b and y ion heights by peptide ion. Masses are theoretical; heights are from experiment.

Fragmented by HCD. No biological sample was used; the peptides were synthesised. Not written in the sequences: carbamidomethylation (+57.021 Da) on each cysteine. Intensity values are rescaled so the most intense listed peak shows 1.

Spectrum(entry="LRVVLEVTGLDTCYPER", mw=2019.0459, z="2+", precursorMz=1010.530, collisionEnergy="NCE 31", mzs=[175.119, 270.192, 401.214, 710.456, 809.524, 810.427, 825.356, 940.383, 1110.488, 1195.704, 1211.536, 1310.604, 1439.647, 1456.783, 1552.731, 1619.846, 1651.800, 1750.868], intensities=[0.586, 0.124, 0.203, 0.179, 0.129, 0.104, 1.000, 0.120, 0.186, 0.843, 0.287, 0.206, 0.187, 0.094, 0.111, 0.181, 0.159, 0.163], ann=["y_1", "b_2", "y_3", "b_6", "b_7", "b_14²⁺", "y_6", "y_7", "y_9", "b_11", "y_10", "y_11", "y_12", "b_13", "y_13", "b_14", "y_14", "y_15"])

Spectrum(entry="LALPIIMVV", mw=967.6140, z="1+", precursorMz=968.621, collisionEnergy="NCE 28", mzs=[185.128, 217.155, 298.213, 348.195, 395.265, 461.279, 508.349, 621.433, 671.416, 752.474, 784.500, 851.542], intensities=[0.046, 0.065, 0.142, 0.022, 0.465, 0.043, 1.000, 0.461, 0.479, 0.366, 0.102, 0.152], ann=["b_2", "y_2", "b_3", "y_3", "b_4", "y_4", "b_5", "b_6", "y_6", "b_7", "y_7", "b_8"])

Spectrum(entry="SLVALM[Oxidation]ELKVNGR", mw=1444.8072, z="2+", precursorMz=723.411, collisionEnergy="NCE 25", mzs=[175.119, 201.123, 300.192, 346.183, 371.229, 445.252, 484.313, 538.300, 573.347, 573.819, 623.353, 815.473, 962.509, 1075.593, 1100.638, 1146.630], intensities=[0.205, 0.415, 0.371, 0.190, 0.407, 0.373, 0.115, 0.488, 0.354, 0.955, 1.000, 0.436, 0.371, 0.304, 0.138, 0.403], ann=["y_1", "b_2", "b_3", "y_3", "b_4", "y_4", "b_5", "y_9²⁺", "y_5", "y_10²⁺", "y_11²⁺", "y_7", "y_8", "y_9", "b_10", "y_10"])

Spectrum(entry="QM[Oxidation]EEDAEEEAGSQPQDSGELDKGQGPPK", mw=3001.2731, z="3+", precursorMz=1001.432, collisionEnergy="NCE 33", mzs=[244.166, 276.101, 341.218, 398.240, 405.144, 526.298, 563.299, 583.320, 606.815, 664.328, 711.415, 728.357, 776.884, 826.442, 849.293, 884.429, 912.940, 939.526, 948.458, 978.336, 1012.980, 1077.501, 1125.590, 1142.022, 1177.541, 1212.622, 1235.054, 1299.576, 1327.649, 1455.707, 1552.760], intensities=[0.086, 0.017, 0.184, 0.166, 0.039, 0.022, 0.036, 0.176, 0.101, 0.068, 0.227, 0.051, 1.000, 0.114, 0.041, 0.074, 0.228, 0.070, 0.232, 0.034, 0.111, 0.107, 0.098, 0.067, 0.088, 0.202, 0.055, 0.048, 0.124, 0.024, 0.423], ann=["y_2", "b_2", "y_3", "y_4", "b_3", "y_5", "y_11²⁺", "y_6", "y_12²⁺", "y_13²⁺", "y_7", "y_14²⁺", "y_15²⁺", "y_8", "b_7", "y_17²⁺", "y_18²⁺", "y_9", "y_19²⁺", "b_8", "y_20²⁺", "y_21²⁺", "y_11", "y_22²⁺", "y_23²⁺", "y_12", "y_24²⁺", "y_25²⁺", "y_13", "y_14", "y_15"])

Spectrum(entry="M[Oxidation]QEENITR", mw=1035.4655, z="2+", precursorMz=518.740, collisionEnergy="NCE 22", mzs=[175.119, 276.101, 276.167, 389.251, 405.144, 445.222, 503.294, 534.186, 632.336, 648.229, 761.379, 862.361, 889.437], intensities=[0.105, 0.666, 0.399, 0.101, 0.270, 0.020, 0.230, 0.103, 0.632, 0.052, 1.000, 0.034, 0.143], ann=["y_1", "b_2", "y_2", "y_3", "b_3", "y_7²⁺", "y_4", "b_4", "y_5", "b_5", "y_6", "b_7", "y_7"])

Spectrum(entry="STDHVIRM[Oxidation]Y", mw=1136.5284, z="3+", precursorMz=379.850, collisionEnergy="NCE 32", mzs=[182.081, 189.087, 329.117, 405.217, 417.718, 441.173, 475.232, 485.218, 525.755, 540.241, 598.302, 697.370, 834.429], intensities=[0.188, 0.232, 0.066, 0.060, 0.496, 0.170, 0.185, 0.338, 0.128, 0.054, 1.000, 0.883, 0.069], ann=["y_1", "b_2", "y_2", "b_7²⁺", "y_6²⁺", "b_4", "y_7²⁺", "y_3", "y_8²⁺", "b_5", "y_4", "y_5", "y_6"])

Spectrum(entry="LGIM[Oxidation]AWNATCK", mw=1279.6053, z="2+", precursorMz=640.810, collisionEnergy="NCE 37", mzs=[147.113, 171.113, 284.197, 307.143, 390.179, 408.191, 431.232, 479.228, 499.215, 502.269, 593.271, 688.349, 779.350, 850.388, 997.423, 1167.529], intensities=[0.246, 0.409, 0.331, 1.000, 0.080, 0.644, 0.114, 0.494, 0.050, 0.019, 0.716, 0.022, 0.649, 0.769, 0.248, 0.058], ann=["y_1", "b_2", "b_3", "y_2", "y_6²⁺", "y_3", "b_4", "y_4", "y_8²⁺", "b_5", "y_5", "b_6", "y_6", "y_7", "y_8", "y_10"])

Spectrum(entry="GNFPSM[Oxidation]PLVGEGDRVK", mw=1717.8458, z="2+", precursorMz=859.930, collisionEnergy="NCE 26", mzs=[147.113, 172.072, 246.181, 319.140, 402.282, 416.193, 503.225, 535.304, 574.331, 608.821, 650.260, 652.337, 700.864, 703.373, 737.343, 760.395, 774.398, 786.877, 831.419, 959.466, 1069.600, 1145.530, 1216.635, 1303.667, 1317.578, 1400.720], intensities=[0.011, 0.093, 0.009, 0.077, 0.073, 0.008, 0.009, 0.014, 0.084, 0.039, 0.087, 0.008, 1.000, 0.029, 0.013, 0.310, 0.350, 0.024, 0.012, 0.066, 0.475, 0.016, 0.035, 0.045, 0.015, 0.118], ann=["y_1", "b_2", "y_2", "b_3", "y_3", "b_4", "b_5", "y_10²⁺", "y_5", "y_11²⁺", "b_6", "y_12²⁺", "y_13²⁺", "y_6", "b_14²⁺", "y_7", "y_14²⁺", "b_15²⁺", "y_15²⁺", "b_9", "y_10", "b_11", "y_11", "y_12", "b_13", "y_13"])

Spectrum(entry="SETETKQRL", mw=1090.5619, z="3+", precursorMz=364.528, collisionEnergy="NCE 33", mzs=[132.102, 217.082, 288.203, 323.206, 416.262, 544.357, 645.404, 774.447], intensities=[0.085, 0.164, 0.108, 0.307, 0.830, 0.522, 1.000, 0.276], ann=["y_1", "b_2", "y_2", "y_5²⁺", "y_3", "y_4", "y_5", "y_6"])

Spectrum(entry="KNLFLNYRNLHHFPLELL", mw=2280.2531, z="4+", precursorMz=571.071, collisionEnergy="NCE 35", mzs=[132.102, 245.186, 356.229, 503.279, 517.616, 517.953, 525.298, 566.639, 598.990, 636.685, 679.699, 680.379, 707.391, 718.393, 730.425, 775.921, 776.425, 833.447, 849.455, 897.981, 954.523, 1019.044, 1020.065], intensities=[1.000, 0.426, 0.034, 0.047, 0.362, 0.336, 0.065, 0.440, 0.153, 0.181, 0.374, 0.275, 0.490, 0.123, 0.050, 0.363, 0.336, 0.054, 0.500, 0.085, 0.064, 0.109, 0.080], ann=["y_1", "y_2", "b_3", "y_8²⁺", "b_12³⁺", "y_12³⁺", "b_8²⁺", "b_13³⁺", "b_14³⁺", "b_15³⁺", "b_16³⁺", "y_16³⁺", "b_11²⁺", "y_17³⁺", "b_6", "b_12²⁺", "y_12²⁺", "y_13²⁺", "b_13²⁺", "b_14²⁺", "b_15²⁺", "b_16²⁺", "y_16²⁺"])

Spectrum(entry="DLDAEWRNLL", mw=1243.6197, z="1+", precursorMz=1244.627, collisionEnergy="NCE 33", mzs=[229.118, 344.145, 359.229, 415.182, 515.330, 544.225, 701.409, 730.304, 830.452, 886.405, 901.489, 1000.448, 1016.516, 1113.532, 1129.600], intensities=[0.031, 0.076, 0.010, 0.102, 0.056, 0.132, 0.595, 0.059, 0.032, 0.127, 1.000, 0.062, 0.075, 0.051, 0.406], ann=["b_2", "b_3", "y_3", "b_4", "y_4", "b_5", "y_5", "b_6", "y_6", "b_7", "y_7", "b_8", "y_8", "b_9", "y_9"])

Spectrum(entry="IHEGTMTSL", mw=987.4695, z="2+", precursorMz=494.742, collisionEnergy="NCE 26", mzs=[110.071, 132.102, 219.134, 251.150, 320.182, 380.193, 385.679, 429.195, 538.262, 669.302, 770.350, 857.382], intensities=[0.031, 0.714, 1.000, 0.170, 0.144, 0.076, 0.083, 0.049, 0.128, 0.505, 0.555, 0.409], ann=["immonium H", "y_1", "y_2", "b_2", "y_3", "b_3", "b_7²⁺", "b_8²⁺", "b_5", "b_6", "b_7", "b_8"])